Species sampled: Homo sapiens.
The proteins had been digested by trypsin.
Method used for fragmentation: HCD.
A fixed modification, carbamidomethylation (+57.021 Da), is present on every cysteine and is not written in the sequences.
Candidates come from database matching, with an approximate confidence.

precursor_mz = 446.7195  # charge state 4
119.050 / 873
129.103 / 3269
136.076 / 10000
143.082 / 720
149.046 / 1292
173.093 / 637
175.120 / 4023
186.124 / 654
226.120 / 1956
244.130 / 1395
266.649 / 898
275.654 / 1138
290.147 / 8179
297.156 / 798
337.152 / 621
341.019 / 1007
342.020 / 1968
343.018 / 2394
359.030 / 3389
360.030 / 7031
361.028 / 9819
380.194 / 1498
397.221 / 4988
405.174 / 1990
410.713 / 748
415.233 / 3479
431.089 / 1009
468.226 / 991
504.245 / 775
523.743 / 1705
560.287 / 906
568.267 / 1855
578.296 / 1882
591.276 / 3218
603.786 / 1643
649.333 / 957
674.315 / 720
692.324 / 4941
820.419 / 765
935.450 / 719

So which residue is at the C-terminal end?
Arginine, symbol R.

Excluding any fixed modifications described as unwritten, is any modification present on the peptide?
No, none.

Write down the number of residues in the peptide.
16 residues long.

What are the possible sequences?
KGQTYAAEDKTSVDDR (99%)

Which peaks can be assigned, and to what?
{"136.076": "imm Y", "143.082": "int AA", "175.120": "y1", "186.124": "b2", "244.130": "int DK", "290.147": "y2", "297.156": "b3-17", "397.221": "b4-18", "405.174": "y3", "410.713": "y7(2+)", "415.233": "b4", "468.226": "y8(2+)", "504.245": "y4", "523.743": "y9-18(2+)", "560.287": "b5-18", "568.267": "y10(2+)", "578.296": "b5", "591.276": "y5", "603.786": "y11(2+)", "649.333": "b6", "674.315": "y6-18", "692.324": "y6", "820.419": "y7", "935.450": "y8"}

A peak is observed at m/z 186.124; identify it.
m/z 186.124 is assigned as b2, that is, the first 2 residues (KG), charge 1+.

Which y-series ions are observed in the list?
y1, y2, y3, y4, y5, y6, y7, y8, y10 and y11.